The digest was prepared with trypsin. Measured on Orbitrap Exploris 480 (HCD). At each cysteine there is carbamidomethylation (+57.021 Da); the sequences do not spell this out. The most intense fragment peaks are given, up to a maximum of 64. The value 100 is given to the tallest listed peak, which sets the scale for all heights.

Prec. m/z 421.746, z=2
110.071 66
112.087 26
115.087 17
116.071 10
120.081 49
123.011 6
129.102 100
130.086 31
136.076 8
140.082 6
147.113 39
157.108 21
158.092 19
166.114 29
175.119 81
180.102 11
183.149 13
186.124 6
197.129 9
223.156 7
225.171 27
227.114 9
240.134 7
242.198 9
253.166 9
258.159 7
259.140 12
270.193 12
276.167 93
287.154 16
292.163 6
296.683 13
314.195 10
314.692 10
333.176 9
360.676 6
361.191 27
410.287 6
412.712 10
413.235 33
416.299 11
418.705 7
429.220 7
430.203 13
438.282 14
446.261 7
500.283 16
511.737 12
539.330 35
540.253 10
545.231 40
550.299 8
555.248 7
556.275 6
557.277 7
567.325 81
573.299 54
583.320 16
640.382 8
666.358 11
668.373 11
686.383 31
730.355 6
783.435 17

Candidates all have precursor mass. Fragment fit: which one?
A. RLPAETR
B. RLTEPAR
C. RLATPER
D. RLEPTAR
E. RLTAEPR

A, i.e. RLPAETR. The b and y ion matches total 9 for A, 7 for B, 7 for C, 6 for D and 6 for E.

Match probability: 99%
Labelled peaks: 175.119 is y1, 276.167 is y2, 573.299 is y5, 287.154 is y5^2, 686.383 is y6, 270.193 is b2, 438.282 is b4, 567.325 is b5, 668.373 is b6, 157.108 is y1-H2O, 158.092 is y1-NH3, 258.159 is y2-H2O, 259.140 is y2-NH3, 556.275 is y5-NH3, 253.166 is b2-NH3, 550.299 is b5-NH3, 242.198 is a2, 410.287 is a4, 539.330 is a5, 640.382 is a6, 413.235 is prec-NH3^2, 112.087 is immonium R-NH3